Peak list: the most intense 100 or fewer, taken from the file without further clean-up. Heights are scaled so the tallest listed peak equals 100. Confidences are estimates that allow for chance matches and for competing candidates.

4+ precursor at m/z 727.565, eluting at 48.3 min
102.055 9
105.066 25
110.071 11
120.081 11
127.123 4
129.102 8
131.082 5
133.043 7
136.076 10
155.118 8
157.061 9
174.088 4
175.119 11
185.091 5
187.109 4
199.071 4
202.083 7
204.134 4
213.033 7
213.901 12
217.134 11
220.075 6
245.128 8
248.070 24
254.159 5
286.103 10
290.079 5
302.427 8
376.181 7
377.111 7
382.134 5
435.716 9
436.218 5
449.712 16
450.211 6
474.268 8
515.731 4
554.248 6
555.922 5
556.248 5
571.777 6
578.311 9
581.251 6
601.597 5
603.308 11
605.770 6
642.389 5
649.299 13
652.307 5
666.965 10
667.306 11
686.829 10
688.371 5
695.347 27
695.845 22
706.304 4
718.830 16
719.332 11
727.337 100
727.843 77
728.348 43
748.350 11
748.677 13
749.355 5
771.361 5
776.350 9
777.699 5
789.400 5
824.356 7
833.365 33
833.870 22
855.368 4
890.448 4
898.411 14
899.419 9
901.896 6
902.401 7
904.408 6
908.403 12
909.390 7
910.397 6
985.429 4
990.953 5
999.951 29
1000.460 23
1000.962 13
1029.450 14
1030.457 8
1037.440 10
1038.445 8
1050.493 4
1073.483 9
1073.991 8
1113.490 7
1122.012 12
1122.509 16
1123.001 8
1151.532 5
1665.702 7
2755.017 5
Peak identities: y1 +R 175.12, y4 +GLE 474.27, y5 +E 603.31, y6 +K(cm) 789.40, y7 +T 890.45, y8 +C(cam) 1050.49, y9^2+ +C(cam) 605.77, y14 1665.70, y14^2+ 833.37, y14^3+ 555.92, y15^2+ +H 901.90, y15^3+ 601.60, y17^2+ +PV 999.95, y17^3+ 666.97, y18^2+ +F 1073.48, y19^2+ +P 1122.01, y19^3+ 748.35, b2 +SC(cam) 248.07, b3 +E 377.11, y14-H2O^2+ 824.36, y17-H2O^2+ 990.95, y19-NH3^2+ 1113.49, a2 220.08, int. PFPVH 578.31, imm(E) 102.06, imm(H) 110.07, imm(F) 120.08, imm(C(cam)) 133.04, y17^3+ isotope 667.31, y14^2+ isotope 833.87, y15^2+ isotope 902.40, y17^2+ isotope 1000.46, y17^2+ 2nd isotope 1000.96, y18^2+ isotope 1073.99, y19^2+ isotope 1122.51, y19^2+ 2nd isotope 1123.00
Possible identities:
#1 SC(cam)ESNSPFPVHPGTAEC(cam)C(cam)TK(cm)EGLER: favoured, 75%
#2 anything else: outside chance, 25%

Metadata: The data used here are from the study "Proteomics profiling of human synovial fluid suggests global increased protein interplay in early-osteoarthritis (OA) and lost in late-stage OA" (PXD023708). The sample under study is from Homo sapiens. Conditions of this sample: material: synovial fluid; clinical group: knee osteoarthritis. Enzyme used for proteolysis: trypsin. The measurements used Q Exactive HF-X as the mass spectrometer and HCD for fragmentation.